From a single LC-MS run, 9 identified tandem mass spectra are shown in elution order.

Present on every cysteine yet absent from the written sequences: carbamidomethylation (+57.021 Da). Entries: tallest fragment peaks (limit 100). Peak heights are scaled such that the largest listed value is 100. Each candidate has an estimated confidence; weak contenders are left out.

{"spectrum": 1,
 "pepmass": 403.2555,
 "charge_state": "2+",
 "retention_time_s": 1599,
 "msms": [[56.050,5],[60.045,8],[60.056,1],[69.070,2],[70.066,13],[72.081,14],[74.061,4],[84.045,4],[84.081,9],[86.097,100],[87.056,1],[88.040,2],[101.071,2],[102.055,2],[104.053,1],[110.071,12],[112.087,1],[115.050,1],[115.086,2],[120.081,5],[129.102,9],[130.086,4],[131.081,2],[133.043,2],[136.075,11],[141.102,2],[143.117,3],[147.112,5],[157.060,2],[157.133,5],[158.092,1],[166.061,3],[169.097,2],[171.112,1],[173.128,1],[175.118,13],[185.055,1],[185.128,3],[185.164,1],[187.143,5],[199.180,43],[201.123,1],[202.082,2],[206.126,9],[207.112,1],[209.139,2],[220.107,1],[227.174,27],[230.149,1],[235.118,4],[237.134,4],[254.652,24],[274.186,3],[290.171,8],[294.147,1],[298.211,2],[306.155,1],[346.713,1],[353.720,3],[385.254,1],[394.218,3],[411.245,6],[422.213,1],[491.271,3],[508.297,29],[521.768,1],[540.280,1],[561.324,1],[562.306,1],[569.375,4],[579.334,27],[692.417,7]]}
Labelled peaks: 175.118 -> y1; 274.186 -> y2; 411.245 -> y3; 508.297 -> y4; 254.652 -> y4++; 579.334 -> y5; 290.171 -> y5++; 692.417 -> y6; 346.713 -> y6++; 227.174 -> b2; 298.211 -> b3; 158.092 -> y1-NH3; 394.218 -> y3-NH3; 491.271 -> y4-NH3; 562.306 -> y5-NH3; 199.180 -> a2; 141.102 -> internal AP-CO; 157.133 -> internal LA-CO; 169.097 -> internal AP; 185.128 -> internal LA; 209.139 -> internal HV-CO; 235.118 -> internal PH; 237.134 -> internal HV; 306.155 -> internal APH; 70.066 -> immonium P; 72.081 -> immonium V; 86.097 -> immonium L/I; 110.071 -> immonium H; 112.087 -> immonium R-NH3
Proposed sequence: LLAPHVR
Certainty: 99%
Bond coverage: 6 of 6

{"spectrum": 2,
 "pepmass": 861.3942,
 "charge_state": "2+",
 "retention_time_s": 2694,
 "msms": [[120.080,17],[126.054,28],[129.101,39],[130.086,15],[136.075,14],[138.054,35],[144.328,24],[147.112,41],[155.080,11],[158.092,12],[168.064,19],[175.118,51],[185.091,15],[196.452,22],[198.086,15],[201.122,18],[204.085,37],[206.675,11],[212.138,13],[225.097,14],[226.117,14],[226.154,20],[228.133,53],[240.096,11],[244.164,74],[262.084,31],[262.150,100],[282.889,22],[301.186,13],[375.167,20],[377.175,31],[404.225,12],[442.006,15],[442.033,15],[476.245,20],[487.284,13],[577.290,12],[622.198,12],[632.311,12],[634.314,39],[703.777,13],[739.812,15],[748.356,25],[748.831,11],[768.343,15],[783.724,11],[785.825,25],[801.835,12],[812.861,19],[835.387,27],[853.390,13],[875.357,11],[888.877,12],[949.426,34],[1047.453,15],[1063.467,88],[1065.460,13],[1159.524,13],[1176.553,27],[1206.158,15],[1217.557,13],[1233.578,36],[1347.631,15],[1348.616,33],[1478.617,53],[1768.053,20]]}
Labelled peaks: 175.118 -> y1; 262.150 -> y2; 377.175 -> y3; 476.245 -> y4; 577.290 -> y5; 634.314 -> y6; 748.356 -> y7; 835.387 -> y8; 949.426 -> y9; 1063.467 -> y10; 1176.553 -> y11; 1233.578 -> y12; 1347.631 -> y13; 228.133 -> b2; 375.167 -> b3; 158.092 -> y1-NH3; 1159.524 -> y11-NH3
Proposed sequence: INM(+15.99)NGINNSNGTVDSR
Certainty: 99%
Bond coverage: 14 of 15

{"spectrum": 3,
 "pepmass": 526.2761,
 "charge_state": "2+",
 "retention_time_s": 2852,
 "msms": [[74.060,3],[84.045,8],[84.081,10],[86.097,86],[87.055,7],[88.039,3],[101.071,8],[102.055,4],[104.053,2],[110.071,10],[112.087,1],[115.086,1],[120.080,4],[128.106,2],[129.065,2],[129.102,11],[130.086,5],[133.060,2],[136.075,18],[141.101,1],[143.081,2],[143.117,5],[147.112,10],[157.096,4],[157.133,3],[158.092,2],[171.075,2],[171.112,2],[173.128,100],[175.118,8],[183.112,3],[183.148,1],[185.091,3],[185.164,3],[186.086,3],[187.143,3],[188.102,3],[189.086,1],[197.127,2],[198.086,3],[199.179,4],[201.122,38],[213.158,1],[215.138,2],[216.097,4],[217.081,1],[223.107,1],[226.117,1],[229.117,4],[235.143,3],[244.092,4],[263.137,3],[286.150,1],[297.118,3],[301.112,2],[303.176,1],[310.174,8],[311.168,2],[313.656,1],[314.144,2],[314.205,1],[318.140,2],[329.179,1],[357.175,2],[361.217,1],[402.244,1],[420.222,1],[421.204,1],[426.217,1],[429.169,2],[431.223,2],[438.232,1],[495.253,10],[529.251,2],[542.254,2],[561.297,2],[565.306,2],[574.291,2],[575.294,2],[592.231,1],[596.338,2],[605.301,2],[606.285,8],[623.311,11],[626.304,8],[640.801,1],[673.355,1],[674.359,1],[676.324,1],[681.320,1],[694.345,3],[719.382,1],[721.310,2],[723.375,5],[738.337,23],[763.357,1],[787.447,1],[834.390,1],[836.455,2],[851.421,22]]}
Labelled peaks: 147.112 -> y1; 310.174 -> y2; 438.232 -> y3; 495.253 -> y4; 623.311 -> y5; 738.337 -> y6; 851.421 -> y7; 426.217 -> y7++; 201.122 -> b2; 314.205 -> b3; 129.102 -> y1-H2O; 130.086 -> y1-NH3; 420.222 -> y3-H2O; 421.204 -> y3-NH3; 606.285 -> y5-NH3; 721.310 -> y6-NH3; 834.390 -> y7-NH3; 183.112 -> b2-H2O; 173.128 -> a2; 158.092 -> internal QG-CO; 186.086 -> internal QG; 216.097 -> internal DQ-CO; 229.117 -> internal LD; 244.092 -> internal DQ; 301.112 -> internal DQG; 314.144 -> internal QGQ; 357.175 -> internal LDQ; 429.169 -> internal DQGQ; 84.045 -> immonium Q-NH3; 84.081 -> immonium K-NH3; 86.097 -> immonium L/I; 88.039 -> immonium D; 101.071 -> immonium Q; 136.075 -> immonium Y
Proposed sequence: SLLDQGQYK
Certainty: 99%
Bond coverage: 7 of 8

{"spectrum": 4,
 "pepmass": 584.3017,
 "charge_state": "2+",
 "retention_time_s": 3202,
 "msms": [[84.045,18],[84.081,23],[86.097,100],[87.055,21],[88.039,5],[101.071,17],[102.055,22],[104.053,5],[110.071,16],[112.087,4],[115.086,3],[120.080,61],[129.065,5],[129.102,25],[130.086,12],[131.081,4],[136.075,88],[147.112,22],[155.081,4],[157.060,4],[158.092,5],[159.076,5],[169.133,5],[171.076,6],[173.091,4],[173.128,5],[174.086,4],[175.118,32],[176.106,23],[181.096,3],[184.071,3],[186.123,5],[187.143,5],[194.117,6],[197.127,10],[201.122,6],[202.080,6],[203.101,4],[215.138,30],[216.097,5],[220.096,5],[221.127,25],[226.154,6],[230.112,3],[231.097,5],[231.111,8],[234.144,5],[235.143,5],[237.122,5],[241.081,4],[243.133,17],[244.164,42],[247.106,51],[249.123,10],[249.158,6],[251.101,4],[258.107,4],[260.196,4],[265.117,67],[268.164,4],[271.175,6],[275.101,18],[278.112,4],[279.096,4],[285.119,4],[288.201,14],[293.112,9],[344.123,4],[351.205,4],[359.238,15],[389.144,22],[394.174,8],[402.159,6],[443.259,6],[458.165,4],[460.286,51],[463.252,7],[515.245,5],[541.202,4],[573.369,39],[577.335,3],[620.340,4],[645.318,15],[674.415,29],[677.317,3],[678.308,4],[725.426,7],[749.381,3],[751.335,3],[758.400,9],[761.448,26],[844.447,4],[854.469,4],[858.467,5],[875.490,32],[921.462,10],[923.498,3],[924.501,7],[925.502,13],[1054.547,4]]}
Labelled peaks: 175.118 -> y1; 288.201 -> y2; 359.238 -> y3; 460.286 -> y4; 573.369 -> y5; 674.415 -> y6; 761.448 -> y7; 875.490 -> y8; 293.112 -> b2; 158.092 -> y1-NH3; 271.175 -> y2-NH3; 443.259 -> y4-NH3; 858.467 -> y8-NH3; 275.101 -> b2-H2O; 389.144 -> b3-H2O; 102.055 -> a1; 265.117 -> a2; 155.081 -> internal TA-H2O; 173.091 -> internal TA; 174.086 -> internal NS-CO; 184.071 -> internal NS-H2O; 187.143 -> internal TI-CO; 197.127 -> internal TI-H2O; 202.080 -> internal NS; 215.138 -> internal TI; 278.112 -> internal YN; 84.045 -> immonium E-H2O; 86.097 -> immonium L/I; 87.055 -> immonium N; 112.087 -> immonium R-NH3; 136.075 -> immonium Y
Proposed sequence: EYNSTITALR
Certainty: 99%
Bond coverage: 8 of 9

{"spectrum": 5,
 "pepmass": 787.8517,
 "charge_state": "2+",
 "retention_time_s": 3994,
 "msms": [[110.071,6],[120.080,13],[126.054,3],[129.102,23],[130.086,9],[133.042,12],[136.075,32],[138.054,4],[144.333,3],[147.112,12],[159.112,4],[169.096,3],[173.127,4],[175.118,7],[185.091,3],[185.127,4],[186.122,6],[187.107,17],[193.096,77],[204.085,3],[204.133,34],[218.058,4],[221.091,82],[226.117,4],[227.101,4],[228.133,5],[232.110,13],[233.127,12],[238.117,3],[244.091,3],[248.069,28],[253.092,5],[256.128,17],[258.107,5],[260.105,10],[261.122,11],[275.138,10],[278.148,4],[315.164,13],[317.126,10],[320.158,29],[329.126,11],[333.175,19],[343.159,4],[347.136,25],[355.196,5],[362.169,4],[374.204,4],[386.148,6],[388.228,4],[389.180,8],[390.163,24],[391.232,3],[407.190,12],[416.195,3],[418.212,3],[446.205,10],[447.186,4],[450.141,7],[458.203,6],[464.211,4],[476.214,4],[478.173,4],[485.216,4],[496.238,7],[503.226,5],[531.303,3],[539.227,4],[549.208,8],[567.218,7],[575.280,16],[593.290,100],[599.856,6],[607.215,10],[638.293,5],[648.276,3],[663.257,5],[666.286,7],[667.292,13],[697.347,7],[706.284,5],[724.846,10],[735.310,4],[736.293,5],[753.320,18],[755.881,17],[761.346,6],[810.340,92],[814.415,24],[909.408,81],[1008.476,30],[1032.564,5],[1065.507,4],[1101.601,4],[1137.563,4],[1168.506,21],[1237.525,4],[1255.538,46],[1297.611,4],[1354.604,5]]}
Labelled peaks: 147.112 -> y1; 204.133 -> y2; 333.175 -> y3; 496.238 -> y4; 593.290 -> y5; 753.320 -> y6; 810.340 -> y7; 909.408 -> y8; 1008.476 -> y9; 1168.506 -> y10; 1255.538 -> y11; 1354.604 -> y12; 221.091 -> b2; 320.158 -> b3; 407.190 -> b4; 567.218 -> b5; 666.286 -> b6; 129.102 -> y1-H2O; 130.086 -> y1-NH3; 186.122 -> y2-H2O; 187.107 -> y2-NH3; 315.164 -> y3-H2O; 575.280 -> y5-H2O; 735.310 -> y6-H2O; 736.293 -> y6-NH3; 446.205 -> y8-H2O++; 1237.525 -> y11-H2O; 389.180 -> b4-H2O; 549.208 -> b5-H2O; 648.276 -> b6-H2O; 193.096 -> a2; 539.227 -> a5; 638.293 -> a6; 218.058 -> internal GC; 232.110 -> internal CV-CO; 233.127 -> internal PY-CO; 248.069 -> internal SC; 260.105 -> internal CV; 261.122 -> internal PY; 317.126 -> internal VGC; 329.126 -> internal VSC-H2O; 347.136 -> internal VSC; 390.163 -> internal PYE; 416.195 -> internal CVVG; 447.186 -> internal PYEG; 478.173 -> internal GCPY; 133.042 -> immonium C(cam); 136.075 -> immonium Y
Proposed sequence: GYVSCVVGCPYEGK
Certainty: 99%
Bond coverage: 12 of 13

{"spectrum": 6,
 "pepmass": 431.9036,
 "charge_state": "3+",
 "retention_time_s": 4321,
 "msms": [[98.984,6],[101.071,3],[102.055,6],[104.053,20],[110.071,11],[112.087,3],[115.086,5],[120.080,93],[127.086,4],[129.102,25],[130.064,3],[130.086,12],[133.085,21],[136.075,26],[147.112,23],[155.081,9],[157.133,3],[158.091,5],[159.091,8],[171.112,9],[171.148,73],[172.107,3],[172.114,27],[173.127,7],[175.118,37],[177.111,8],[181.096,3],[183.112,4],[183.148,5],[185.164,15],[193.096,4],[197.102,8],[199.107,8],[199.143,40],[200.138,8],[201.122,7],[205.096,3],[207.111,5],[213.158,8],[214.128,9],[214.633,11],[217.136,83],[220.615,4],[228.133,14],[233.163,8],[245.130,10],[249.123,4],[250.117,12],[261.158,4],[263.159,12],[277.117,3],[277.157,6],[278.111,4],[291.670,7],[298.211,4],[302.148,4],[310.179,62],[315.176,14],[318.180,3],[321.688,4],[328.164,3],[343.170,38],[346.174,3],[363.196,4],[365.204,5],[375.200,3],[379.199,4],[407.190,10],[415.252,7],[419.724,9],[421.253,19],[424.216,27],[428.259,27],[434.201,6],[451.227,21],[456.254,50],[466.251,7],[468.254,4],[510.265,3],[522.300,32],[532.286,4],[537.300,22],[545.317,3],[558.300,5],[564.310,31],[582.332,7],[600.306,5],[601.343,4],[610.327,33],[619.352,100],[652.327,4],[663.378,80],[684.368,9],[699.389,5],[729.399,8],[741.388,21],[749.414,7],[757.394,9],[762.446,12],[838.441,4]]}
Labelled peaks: 147.112 -> y1; 424.216 -> y3; 537.300 -> y4; 684.368 -> y5; 741.388 -> y6; 838.441 -> y7; 419.724 -> y7++; 214.128 -> b2; 343.170 -> b3; 456.254 -> b4; 277.157 -> b5++; 610.327 -> b6; 757.394 -> b7; 379.199 -> b7++; 129.102 -> y1-H2O; 130.086 -> y1-NH3; 407.190 -> y3-NH3; 197.102 -> b2-NH3; 315.176 -> a3; 428.259 -> a4; 582.332 -> a6; 729.399 -> a7; 302.148 -> internal PGF; 318.180 -> internal GFI; 375.200 -> internal FIN; 102.055 -> immonium E; 112.087 -> immonium R-NH3; 120.080 -> immonium F; 136.075 -> immonium Y
Proposed sequence: GRELPGFINYK
Certainty: 99%
Bond coverage: 8 of 10

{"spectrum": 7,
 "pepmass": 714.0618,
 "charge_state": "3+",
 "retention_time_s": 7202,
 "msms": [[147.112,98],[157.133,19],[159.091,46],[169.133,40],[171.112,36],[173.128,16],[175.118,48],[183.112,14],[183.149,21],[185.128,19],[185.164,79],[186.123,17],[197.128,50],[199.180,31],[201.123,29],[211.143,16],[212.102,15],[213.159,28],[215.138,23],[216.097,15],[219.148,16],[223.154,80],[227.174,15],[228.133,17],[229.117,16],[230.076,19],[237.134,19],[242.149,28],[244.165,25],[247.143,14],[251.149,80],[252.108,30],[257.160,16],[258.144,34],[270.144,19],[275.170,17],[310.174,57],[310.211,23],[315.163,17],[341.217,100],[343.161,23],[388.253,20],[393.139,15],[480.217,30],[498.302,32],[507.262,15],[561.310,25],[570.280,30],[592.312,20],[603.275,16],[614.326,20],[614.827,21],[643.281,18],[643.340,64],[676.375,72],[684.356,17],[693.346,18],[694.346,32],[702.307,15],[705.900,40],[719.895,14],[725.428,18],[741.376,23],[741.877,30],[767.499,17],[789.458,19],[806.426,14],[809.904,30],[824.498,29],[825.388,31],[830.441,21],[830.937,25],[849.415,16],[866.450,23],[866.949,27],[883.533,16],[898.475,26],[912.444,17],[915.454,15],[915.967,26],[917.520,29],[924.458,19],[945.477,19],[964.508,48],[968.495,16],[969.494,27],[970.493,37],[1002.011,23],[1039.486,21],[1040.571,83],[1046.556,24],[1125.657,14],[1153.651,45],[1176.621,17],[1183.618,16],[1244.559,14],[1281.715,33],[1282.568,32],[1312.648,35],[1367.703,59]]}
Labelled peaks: 175.118 -> y1; 676.375 -> y6; 789.458 -> y7; 917.520 -> y8; 1046.556 -> y9; 1183.618 -> y10; 592.312 -> y10++; 1367.703 -> y12; 684.356 -> y12++; 741.376 -> y13++; 809.904 -> y14++; 866.450 -> y15++; 964.508 -> y17++; 643.340 -> y17+++; 213.159 -> b2; 310.211 -> b3; 185.164 -> a2; 561.310 -> internal PVLHN; 741.877 -> y13++ iso1; 866.949 -> y15++ iso1
Proposed sequence: VLPVLHNPSHEQIGIFSPR
Certainty: 99%
Bond coverage: 12 of 18
Probable second peptide in the scan: FSQALWQNEDVMDEFKR (3+), giving 694.346 -> y5; 825.388 -> y6; 924.458 -> y7; 1039.486 -> y8; 1282.568 -> y10

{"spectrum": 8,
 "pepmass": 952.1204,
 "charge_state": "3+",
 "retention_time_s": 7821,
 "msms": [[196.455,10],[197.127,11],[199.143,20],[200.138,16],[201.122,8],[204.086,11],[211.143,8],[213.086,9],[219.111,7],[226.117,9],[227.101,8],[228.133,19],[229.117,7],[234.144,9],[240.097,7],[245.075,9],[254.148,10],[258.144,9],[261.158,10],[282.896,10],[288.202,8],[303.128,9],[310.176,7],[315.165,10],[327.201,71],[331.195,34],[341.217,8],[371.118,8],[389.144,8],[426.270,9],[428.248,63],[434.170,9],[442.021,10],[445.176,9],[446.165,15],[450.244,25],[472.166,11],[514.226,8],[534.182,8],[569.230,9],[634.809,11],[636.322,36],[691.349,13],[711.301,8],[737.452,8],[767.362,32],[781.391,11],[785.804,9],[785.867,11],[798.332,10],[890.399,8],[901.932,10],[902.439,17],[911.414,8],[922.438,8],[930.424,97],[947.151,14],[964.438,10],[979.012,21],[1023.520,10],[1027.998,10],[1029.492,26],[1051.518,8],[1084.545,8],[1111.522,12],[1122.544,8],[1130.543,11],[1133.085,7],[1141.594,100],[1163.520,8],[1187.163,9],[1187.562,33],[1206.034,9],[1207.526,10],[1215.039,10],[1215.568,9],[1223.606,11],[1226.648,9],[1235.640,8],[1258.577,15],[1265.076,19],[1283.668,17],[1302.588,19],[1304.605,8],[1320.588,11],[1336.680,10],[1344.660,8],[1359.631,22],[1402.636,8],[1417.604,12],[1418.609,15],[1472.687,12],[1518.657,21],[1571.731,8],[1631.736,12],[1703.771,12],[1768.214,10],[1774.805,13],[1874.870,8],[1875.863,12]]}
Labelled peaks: 450.244 -> y4; 636.322 -> y5; 767.362 -> y6; 930.424 -> y7; 1029.492 -> y8; 1130.543 -> y9; 1187.562 -> y10; 1302.588 -> y11; 1417.604 -> y12; 1518.657 -> y13; 1631.736 -> y14; 1874.870 -> y17; 1215.039 -> y23++; 199.143 -> b2; 327.201 -> b3; 426.270 -> b4; 1223.606 -> b13; 1336.680 -> b14; 1206.034 -> y23-H2O++; 310.176 -> b3-NH3; 1258.577 -> b25-NH3++; 258.144 -> internal VSA; 315.165 -> internal QVS; 1418.609 -> y12 iso1; 1875.863 -> y17 iso1
Proposed sequence: VVQVSAGDSHTAALTDDGTVYMWGAFR
Certainty: 99%
Bond coverage: 15 of 26

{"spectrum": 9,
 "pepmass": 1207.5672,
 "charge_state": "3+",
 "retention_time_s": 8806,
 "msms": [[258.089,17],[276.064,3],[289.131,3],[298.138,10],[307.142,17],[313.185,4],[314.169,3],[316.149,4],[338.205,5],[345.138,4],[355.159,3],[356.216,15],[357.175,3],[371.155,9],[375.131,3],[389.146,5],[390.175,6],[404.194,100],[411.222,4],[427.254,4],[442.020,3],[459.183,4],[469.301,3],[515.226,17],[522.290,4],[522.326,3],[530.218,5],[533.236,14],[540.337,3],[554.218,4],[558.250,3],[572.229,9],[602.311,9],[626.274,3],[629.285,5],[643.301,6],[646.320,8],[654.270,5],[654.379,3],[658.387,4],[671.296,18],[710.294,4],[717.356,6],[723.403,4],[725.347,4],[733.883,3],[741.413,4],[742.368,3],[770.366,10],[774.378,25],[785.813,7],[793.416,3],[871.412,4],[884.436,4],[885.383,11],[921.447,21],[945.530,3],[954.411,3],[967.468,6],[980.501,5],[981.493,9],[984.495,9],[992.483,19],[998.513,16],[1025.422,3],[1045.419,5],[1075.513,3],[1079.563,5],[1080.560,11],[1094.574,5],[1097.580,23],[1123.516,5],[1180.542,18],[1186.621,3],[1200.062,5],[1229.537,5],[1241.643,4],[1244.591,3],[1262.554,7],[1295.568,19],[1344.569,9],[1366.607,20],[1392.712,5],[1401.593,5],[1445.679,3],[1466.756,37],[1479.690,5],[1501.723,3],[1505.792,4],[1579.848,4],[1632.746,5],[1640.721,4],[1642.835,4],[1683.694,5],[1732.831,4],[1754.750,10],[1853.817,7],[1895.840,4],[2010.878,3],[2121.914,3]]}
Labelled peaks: 307.142 -> y2; 404.194 -> y3; 533.236 -> y4; 646.320 -> y5; 717.356 -> y6; 774.378 -> y7; 921.447 -> y8; 992.483 -> y9; 1123.516 -> y10; 1180.542 -> y11; 1295.568 -> y12; 1366.607 -> y13; 1479.690 -> y14; 1754.750 -> y16; 1853.817 -> y17; 1262.554 -> y24++; 356.216 -> b3; 469.301 -> b4; 540.337 -> b5; 654.379 -> b6; 741.413 -> b7; 998.513 -> b9; 1097.580 -> b10; 289.131 -> y2-H2O; 515.226 -> y4-H2O; 338.205 -> b3-H2O; 522.326 -> b5-H2O; 723.403 -> b7-H2O; 980.501 -> b9-H2O; 981.493 -> b9-NH3; 1079.563 -> b10-H2O; 1080.560 -> b10-NH3; 258.089 -> internal PC; 276.064 -> internal DC; 313.185 -> internal NVV; 314.169 -> internal VVD; 345.138 -> internal SQE; 357.175 -> internal QEV; 371.155 -> internal PSGE; 375.131 -> internal VDC; 389.146 -> internal DCL; 411.222 -> internal ALEP; 459.183 -> internal NSQE; 572.229 -> internal PSGESN
Proposed sequence: ELLIANSQEVPSGESNVVDCLADGMAFGALEPCK
Certainty: 99%
Bond coverage: 22 of 33

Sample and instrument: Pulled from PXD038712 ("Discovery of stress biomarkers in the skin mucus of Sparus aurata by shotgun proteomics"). Derived from Sparus aurata. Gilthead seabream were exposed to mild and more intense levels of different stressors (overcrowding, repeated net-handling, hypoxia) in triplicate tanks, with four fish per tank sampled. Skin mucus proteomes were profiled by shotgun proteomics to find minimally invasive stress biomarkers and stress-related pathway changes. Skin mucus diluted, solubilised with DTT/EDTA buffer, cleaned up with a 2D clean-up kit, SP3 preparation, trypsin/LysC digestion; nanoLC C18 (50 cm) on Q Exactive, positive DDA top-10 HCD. Recorded for this sample: material: skin mucus; treatment: hypoxia. Protein digestion was performed with trypsin. Recorded on Q Exactive.